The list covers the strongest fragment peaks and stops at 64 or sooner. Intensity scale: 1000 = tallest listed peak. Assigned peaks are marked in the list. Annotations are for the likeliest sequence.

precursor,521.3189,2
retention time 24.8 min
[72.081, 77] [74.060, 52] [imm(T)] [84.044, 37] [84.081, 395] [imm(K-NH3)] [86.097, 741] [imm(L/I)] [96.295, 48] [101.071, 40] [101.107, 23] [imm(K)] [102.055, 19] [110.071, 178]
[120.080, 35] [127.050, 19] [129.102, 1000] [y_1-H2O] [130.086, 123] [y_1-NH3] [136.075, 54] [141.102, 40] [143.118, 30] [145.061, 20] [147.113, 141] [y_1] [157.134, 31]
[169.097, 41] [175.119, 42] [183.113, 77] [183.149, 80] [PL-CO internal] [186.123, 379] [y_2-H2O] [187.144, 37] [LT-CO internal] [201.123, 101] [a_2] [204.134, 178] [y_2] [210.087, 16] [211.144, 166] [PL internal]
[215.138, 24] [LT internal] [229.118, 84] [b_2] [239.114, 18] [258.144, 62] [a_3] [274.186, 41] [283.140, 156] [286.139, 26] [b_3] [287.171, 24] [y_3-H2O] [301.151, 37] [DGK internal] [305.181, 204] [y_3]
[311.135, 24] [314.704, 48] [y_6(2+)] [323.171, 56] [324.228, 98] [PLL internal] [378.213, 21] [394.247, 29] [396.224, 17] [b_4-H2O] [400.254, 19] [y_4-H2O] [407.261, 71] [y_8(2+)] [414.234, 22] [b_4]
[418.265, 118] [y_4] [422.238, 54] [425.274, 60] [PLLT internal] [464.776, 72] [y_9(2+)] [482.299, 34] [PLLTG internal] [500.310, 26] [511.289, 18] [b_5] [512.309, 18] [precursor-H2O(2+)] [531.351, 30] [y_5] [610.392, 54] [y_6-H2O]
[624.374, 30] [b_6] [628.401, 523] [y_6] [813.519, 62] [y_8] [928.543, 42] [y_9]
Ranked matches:
1) LDGKPLLTGK [99%]
Mods: none; Error: +0.2 ppm; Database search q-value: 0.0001; Organism: Escherichia coli

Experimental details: Species sampled: Escherichia coli. The peptides come from proteins digested with trypsin. Instrument = Q Exactive; fragmentation = HCD.